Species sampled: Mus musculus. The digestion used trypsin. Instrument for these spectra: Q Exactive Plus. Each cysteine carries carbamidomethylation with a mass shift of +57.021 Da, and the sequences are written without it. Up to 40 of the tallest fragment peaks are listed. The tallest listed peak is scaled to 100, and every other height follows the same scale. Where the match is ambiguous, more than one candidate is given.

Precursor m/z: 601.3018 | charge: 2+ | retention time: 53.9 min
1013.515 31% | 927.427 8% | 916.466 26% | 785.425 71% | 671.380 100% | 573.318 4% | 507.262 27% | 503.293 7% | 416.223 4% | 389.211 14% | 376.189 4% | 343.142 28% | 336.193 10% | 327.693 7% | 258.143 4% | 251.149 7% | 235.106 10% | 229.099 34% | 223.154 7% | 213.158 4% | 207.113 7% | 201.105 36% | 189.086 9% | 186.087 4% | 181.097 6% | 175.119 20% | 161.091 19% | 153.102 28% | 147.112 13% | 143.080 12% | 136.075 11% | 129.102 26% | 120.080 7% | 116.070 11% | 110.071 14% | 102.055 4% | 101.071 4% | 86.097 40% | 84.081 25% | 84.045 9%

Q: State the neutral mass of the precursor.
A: Taking the proton mass 1.00728 off the m/z and then multiplying by 2 gives 1200.589 Da.

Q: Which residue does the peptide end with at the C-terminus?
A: Arginine, i.e. R.

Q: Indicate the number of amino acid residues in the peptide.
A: 11 amino acid residues.

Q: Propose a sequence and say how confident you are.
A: STPMNPANTIR (confident)

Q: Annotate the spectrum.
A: 86.097 = Imm-L/I | 161.091 = a(2) | 175.119 = y(1) | 186.087 = AN internal | 189.086 = b(2) | 201.105 = PM-CO internal | 229.099 = PM internal | 258.143 = a(3) | 336.193 = y(6)++ | 343.142 = PMN internal | 503.293 = y(4) | 507.262 = y(9)++ | 671.380 = y(6) | 785.425 = y(7) | 916.466 = y(8) | 1013.515 = y(9)

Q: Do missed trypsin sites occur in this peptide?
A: None.

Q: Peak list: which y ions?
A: y1, y4, y6, y7, y8 and y9.

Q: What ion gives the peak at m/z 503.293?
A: Assignment for m/z 503.293: y(4), i.e. the last 4 residues (NTIR), charge 1+.

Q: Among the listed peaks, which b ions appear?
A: b2.